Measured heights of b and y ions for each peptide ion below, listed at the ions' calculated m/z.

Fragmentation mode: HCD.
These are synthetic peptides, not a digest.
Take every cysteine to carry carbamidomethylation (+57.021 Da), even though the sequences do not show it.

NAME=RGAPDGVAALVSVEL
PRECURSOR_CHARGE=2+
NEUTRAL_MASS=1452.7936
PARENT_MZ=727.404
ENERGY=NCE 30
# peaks
- 132.102 / 6 y1
- 261.145 / 27 y2
- 285.167 / 4 b3
- 327.172 / 3 b7++
- 360.213 / 6 y3
- 362.690 / 39 b8++
- 398.209 / 100 b9++
- 447.245 / 6 y4
- 454.751 / 91 b10++
- 497.247 / 12 b5
- 504.285 / 30 b11++
- 546.313 / 3 y5
- 547.801 / 24 b12++
- 554.268 / 1 b6
- 653.337 / 19 b7
- 661.857 / 1 b14++
- 724.374 / 25 b8
- 795.411 / 98 b9
- 908.495 / 67 b10
- 1007.563 / 50 b11
- 1094.595 / 25 b12
- 1193.664 / 28 b13
- 1322.706 / 3 b14

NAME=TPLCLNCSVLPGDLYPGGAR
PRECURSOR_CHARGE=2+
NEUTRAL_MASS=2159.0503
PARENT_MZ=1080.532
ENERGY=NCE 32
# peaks
- 175.119 / 4 y1
- 199.108 / 5 b2
- 312.192 / 8 b3
- 360.199 / 2 y4
- 457.252 / 32 y5
- 472.222 / 13 b4
- 585.307 / 6 b5
- 620.315 / 8 y6
- 699.349 / 6 b6
- 733.399 / 29 y7
- 848.426 / 3 y8
- 859.380 / 3 b7
- 905.448 / 5 y9
- 946.412 / 2 b8
- 1002.500 / 100 y10
- 1045.480 / 4 b9
- 1115.584 / 32 y11
- 1158.565 / 4 b10
- 1214.653 / 12 y12
- 1301.685 / 16 y13
- 1461.715 / 15 y14
- 1575.758 / 19 y15
- 1688.842 / 7 y16
- 1848.873 / 5 y17
- 1961.957 / 2 y18

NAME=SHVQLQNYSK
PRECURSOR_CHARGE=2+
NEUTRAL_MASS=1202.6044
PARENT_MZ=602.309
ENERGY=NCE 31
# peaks
- 147.113 / 9 y1
- 225.098 / 100 b2
- 234.145 / 13 y2
- 324.167 / 32 b3
- 347.188 / 1 b6++
- 397.208 / 7 y3
- 404.209 / 3 b7++
- 452.225 / 10 b4
- 485.741 / 2 b8++
- 511.251 / 9 y4
- 558.793 / 16 y9++
- 565.309 / 9 b5
- 639.310 / 9 y5
- 693.368 / 6 b6
- 752.394 / 17 y6
- 807.411 / 8 b7
- 880.452 / 31 y7
- 970.474 / 4 b8
- 979.521 / 51 y8

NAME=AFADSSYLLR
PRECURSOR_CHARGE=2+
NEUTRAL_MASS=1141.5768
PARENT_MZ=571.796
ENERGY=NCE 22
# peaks
- 175.119 / 7 y1
- 219.113 / 100 b2
- 288.203 / 8 y2
- 290.150 / 25 b3
- 401.287 / 7 y3
- 405.177 / 11 b4
- 462.743 / 5 y8++
- 492.209 / 5 b5
- 536.277 / 17 y9++
- 564.350 / 10 y4
- 579.241 / 2 b6
- 651.382 / 13 y5
- 738.414 / 20 y6
- 853.441 / 34 y7
- 924.479 / 80 y8